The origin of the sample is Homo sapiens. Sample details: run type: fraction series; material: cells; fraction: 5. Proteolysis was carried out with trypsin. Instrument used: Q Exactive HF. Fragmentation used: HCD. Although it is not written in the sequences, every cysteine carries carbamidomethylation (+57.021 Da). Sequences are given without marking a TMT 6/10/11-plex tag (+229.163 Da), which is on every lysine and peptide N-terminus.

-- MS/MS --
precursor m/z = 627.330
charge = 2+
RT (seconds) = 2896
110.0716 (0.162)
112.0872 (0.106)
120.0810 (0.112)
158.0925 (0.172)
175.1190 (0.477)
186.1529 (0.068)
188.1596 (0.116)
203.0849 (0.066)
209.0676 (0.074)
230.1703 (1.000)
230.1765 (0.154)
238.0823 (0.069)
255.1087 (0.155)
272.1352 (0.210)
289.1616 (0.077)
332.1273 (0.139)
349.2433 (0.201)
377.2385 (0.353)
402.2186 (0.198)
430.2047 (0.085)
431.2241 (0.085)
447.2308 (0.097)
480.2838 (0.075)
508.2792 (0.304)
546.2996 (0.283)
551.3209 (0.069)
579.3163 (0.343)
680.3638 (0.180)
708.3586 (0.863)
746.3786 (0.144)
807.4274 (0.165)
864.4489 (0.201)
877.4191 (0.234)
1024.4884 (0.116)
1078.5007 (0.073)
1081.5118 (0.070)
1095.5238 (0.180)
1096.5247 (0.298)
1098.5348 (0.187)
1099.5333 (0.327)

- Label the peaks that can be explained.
  230.1703 (whole tag); 708.3586 (b4); 175.1190 (y1); 377.2385 (b1); 579.3163 (b3); 508.2792 (b2); 546.2996 (y5); 877.4191 (y8); 272.1352 (y2-NH3); 349.2433 (a1); 864.4489 (b6); 680.3638 (a4); 158.0925 (y1-NH3); 807.4274 (b5); 746.3786 (y7); 332.1273 (int. MAE); 120.0810 (imm. F); 112.0872 (imm. R-NH3); 447.2308 (y4); 430.2047 (y4-NH3); 289.1616 (y2); 480.2838 (a2); 551.3209 (a3); 203.0849 (int. MA)

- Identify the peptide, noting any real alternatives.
  1. FMAEVGTNR, 99%